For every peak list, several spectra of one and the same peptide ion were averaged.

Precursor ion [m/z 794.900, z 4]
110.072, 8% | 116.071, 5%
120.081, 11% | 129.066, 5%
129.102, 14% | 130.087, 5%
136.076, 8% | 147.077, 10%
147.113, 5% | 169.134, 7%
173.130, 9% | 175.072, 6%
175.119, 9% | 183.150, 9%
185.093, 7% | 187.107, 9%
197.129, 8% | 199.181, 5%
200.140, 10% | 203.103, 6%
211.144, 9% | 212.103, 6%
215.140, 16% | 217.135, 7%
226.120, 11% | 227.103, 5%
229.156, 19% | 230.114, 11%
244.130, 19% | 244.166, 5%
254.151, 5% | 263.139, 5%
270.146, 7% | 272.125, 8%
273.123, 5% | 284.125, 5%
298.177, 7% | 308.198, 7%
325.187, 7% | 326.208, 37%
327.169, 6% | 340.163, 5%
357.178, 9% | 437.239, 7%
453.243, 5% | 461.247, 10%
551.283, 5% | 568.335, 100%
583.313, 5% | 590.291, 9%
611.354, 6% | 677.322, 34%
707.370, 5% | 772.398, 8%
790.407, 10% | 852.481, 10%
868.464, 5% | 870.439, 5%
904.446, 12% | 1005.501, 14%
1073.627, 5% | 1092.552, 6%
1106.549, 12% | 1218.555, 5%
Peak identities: 677.322 y6; 1005.501 y9; 904.446 y8; 1106.549 y10; 147.077 a2; 790.407 y7; 461.247 y4; 590.291 y5; 357.178 int(IQN(+0.98)); 175.119 y1; 270.146 b3-H2O; 175.072 b2; 327.169 b4-H2O; 707.370 b14 2+
Proposed peptide: SSLGAIQN(+0.98)RLDSAVTNLNNTTTNLSEAQSR, 40%; or SSLGAIQNRLDSAVTNLN(+0.98)NTTTNLSEAQSR, 15%; or SSLGAIQNRLDSAVTN(+0.98)LNNTTTNLSEAQSR, 15%; or SSLGAIQNRLDSAVTNLNN(+0.98)TTTNLSEAQSR, 15%
Too few site-determining ions to place the modification firmly.

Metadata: Taxon: Escherichia coli. Fragmented using HCD.